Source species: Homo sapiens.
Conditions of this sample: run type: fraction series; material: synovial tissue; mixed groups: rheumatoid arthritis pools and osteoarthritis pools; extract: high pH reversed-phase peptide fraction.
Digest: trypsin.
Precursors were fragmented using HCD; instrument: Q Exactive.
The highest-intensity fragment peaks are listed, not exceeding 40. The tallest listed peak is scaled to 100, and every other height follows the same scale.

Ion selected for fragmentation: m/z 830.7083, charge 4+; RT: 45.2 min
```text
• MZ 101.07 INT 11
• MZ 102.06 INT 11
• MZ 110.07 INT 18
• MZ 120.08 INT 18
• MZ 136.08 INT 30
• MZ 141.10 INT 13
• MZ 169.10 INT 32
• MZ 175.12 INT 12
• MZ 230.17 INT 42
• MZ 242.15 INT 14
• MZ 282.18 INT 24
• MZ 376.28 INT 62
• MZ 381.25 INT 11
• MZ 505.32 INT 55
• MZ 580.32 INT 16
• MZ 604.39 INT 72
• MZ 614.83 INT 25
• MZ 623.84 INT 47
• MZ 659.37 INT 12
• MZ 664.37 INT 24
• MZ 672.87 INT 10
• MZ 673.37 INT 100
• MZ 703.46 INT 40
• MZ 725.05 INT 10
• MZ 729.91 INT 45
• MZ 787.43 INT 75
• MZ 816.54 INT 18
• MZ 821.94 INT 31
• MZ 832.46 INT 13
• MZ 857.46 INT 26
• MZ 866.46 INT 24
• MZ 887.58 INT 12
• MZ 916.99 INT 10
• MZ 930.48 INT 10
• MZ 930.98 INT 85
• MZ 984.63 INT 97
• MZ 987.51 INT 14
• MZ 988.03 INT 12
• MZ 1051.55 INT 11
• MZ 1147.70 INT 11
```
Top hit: [+229.1629]-K[+229.1629]EEENASVIDSAELQAYPALVVEK[+229.1629] (99%)
Calculated monoisotopic mass: 3318.8167 Da; Error: -3.8 ppm; Explained intensity: 89%; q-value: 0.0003; Protein: DNA-dependent protein kinase catalytic subunit (PRKDC, P78527); Position in protein: 3426-3449; Organism: Homo sapiens; Observed mass: 3318.804 Da
What each peak is: y1 +K[+229.1629] at 376.28, y2 +E at 505.32, y3 +V at 604.39, y4 +V at 703.46, y5 +L at 816.54, y6 +A at 887.58, y7 +P at 984.63, y8 +Y at 1147.70, b6²⁺ at 580.32, b7²⁺ +S at 623.84, b8²⁺ +V at 673.37, b9²⁺ +I at 729.91, b10²⁺ +D at 787.43, b12²⁺ +SA at 866.46, b13²⁺ +E at 930.98, b15²⁺ +LQ at 1051.55, b7-H2O²⁺ at 614.83, b8-H2O²⁺ at 664.37, b11-H2O²⁺ at 821.94, b12-H2O²⁺ at 857.46, int PA-CO at 141.10, int PA at 169.10, int LQ at 242.15, int PAL at 282.18, int PALV at 381.25, Imm-Q at 101.07, Imm-E at 102.06, Imm-Y at 136.08, tag ion at 230.17